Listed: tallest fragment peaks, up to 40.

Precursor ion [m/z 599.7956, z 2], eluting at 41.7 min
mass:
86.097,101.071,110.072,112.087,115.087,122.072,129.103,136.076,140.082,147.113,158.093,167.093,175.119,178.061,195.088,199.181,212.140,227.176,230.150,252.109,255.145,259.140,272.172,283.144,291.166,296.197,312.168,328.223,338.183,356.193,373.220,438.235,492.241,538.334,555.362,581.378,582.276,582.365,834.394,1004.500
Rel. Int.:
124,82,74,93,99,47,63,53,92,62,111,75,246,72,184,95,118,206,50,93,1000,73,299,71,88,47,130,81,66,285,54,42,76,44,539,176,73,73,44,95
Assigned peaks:
- L/I immonium, 86.10
- H immonium, 110.07
- R-NH3 immonium, 112.09
- y1-NH3, 158.09
- a2, 167.09
- y1, 175.12
- b2, 195.09
- b3, 252.11
- y2-NH3, 259.14
- y4, 492.24
- y7, 834.39
- y9, 1004.50
Suggested sequence: GHGINIDESTR 0.99
Calculated mass: 1197.5738 Da | Intensity explained: 24% | Backbone bonds with an ion: 5 of 10 | Neutral mass: 1197.577 Da | Stretches of unproven order: G1-H2, N5-D7, E8-T10

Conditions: The sample was obtained from Staphylococcus aureus. Sample conditions: strain: SA191REV (sequence type 239); material: cells; medium: LB. Protease used: trypsin. Measurements were performed with Q Exactive HF as the instrument.